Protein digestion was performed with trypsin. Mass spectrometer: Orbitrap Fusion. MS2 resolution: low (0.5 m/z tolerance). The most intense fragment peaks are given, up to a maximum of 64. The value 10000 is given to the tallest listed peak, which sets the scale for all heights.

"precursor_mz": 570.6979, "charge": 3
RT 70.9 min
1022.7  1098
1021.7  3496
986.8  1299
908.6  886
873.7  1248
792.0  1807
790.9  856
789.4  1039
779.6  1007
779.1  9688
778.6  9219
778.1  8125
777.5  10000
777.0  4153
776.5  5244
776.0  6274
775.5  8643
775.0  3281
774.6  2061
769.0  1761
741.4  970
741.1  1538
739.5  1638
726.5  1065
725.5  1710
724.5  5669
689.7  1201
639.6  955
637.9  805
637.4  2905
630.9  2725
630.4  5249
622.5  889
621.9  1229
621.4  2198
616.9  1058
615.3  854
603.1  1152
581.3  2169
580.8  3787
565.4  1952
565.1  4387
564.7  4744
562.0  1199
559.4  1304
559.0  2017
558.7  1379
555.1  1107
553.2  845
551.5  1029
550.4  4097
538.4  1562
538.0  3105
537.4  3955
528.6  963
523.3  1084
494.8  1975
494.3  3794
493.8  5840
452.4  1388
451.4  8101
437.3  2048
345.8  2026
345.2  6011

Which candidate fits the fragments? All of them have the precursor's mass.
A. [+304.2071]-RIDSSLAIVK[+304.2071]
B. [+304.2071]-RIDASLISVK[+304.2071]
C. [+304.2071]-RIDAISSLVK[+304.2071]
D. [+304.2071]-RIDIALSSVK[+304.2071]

Option D. b and y ions with a match: 8 for A, 9 for B, 9 for C and 15 for D.

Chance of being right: 0.99
What each peak is: 345.2 b3^2, 437.3 b5^2, 451.4 y1, 452.4 y1 iso1, 493.8 b6^2, 537.4 b7^2, 550.4 y2, 551.5 y2 iso1, 564.7 prec-H2O^3, 580.8 b8^2, 630.4 b9^2, 637.4 y3, 724.5 y4, 725.5 y4 iso1, 774.6 a4, 873.7 b5, 908.6 y6, 1021.7 y7, 1022.7 y7 iso1